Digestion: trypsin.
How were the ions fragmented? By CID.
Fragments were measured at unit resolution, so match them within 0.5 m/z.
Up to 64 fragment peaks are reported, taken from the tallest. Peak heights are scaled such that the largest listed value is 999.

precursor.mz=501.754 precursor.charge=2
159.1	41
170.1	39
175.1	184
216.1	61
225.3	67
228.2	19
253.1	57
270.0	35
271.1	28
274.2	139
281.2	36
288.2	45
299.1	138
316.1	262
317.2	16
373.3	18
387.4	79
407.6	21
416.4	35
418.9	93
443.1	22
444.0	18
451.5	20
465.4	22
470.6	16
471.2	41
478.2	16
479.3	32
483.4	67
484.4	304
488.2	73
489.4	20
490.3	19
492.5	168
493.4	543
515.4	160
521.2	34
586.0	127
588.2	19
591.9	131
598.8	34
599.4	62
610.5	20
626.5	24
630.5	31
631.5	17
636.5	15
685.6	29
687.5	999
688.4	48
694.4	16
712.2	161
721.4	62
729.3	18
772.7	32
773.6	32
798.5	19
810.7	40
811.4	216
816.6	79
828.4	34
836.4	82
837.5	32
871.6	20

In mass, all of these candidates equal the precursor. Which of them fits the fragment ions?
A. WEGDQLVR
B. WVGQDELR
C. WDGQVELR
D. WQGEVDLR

Result: A, WEGDQLVR. b and y ions matched to peaks: 12 for A, 6 for B, 5 for C and 7 for D.

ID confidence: near certain, 99%
Peak assignments: 175.1 y1; 274.2 y2; 288.2 a2; 299.1 b2-NH3; 316.1 b2; 387.4 y3; 488.2 b4; 515.4 y4; 630.5 y5; 687.5 y6; 688.4 y6 M+1; 712.2 b6-NH3; 798.5 y7-H2O; 811.4 b7-NH3; 816.6 y7; 828.4 b7